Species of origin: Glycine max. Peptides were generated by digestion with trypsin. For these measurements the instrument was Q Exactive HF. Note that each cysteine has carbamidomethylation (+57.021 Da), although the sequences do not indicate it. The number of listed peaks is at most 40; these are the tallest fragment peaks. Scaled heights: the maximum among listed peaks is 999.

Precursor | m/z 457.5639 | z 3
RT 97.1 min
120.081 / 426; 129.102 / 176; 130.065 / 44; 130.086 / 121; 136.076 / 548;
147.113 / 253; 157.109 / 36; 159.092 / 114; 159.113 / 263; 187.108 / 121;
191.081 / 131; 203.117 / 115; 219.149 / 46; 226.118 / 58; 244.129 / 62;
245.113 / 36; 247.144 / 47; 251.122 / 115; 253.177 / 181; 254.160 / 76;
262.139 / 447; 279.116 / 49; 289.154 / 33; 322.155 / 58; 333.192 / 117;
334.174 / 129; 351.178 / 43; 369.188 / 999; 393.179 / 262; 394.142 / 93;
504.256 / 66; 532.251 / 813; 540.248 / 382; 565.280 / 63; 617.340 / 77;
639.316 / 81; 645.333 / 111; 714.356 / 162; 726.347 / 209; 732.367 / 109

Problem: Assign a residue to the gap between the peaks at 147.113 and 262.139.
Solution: The gap is 115.026, which matches aspartate (D), residue mass 115.027.

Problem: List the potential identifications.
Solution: RPDYISVFMDK 0.99

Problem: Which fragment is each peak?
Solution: y1 +K = 147.113, y2 +D = 262.139, y3 +M = 393.179, y4 +F = 540.248, y5 +V = 639.316, y6 +S = 726.347, b2 +RP = 254.160, b3 +D = 369.188, b4 +Y = 532.251, b5 +I = 645.333, b6 +S = 732.367, y1-H2O = 129.102, y1-NH3 = 130.086, y2-H2O = 244.129, y2-NH3 = 245.113, b3-H2O = 351.178, b6-H2O = 714.356, a4 = 504.256, a5 = 617.340, SV-CO internal = 159.113, SV internal = 187.108, VF-CO internal = 219.149, VF internal = 247.144, FM-CO internal = 251.122, FM internal = 279.116, SVF internal = 334.174, FMD internal = 394.142, imm F = 120.081, imm Y = 136.076

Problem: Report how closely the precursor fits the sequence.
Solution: Error in ppm: -0.1 (calculated m/z 457.5640).

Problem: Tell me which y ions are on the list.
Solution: y1, y2, y3, y4, y5 and y6.

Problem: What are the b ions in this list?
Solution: b2, b3, b4, b5 and b6.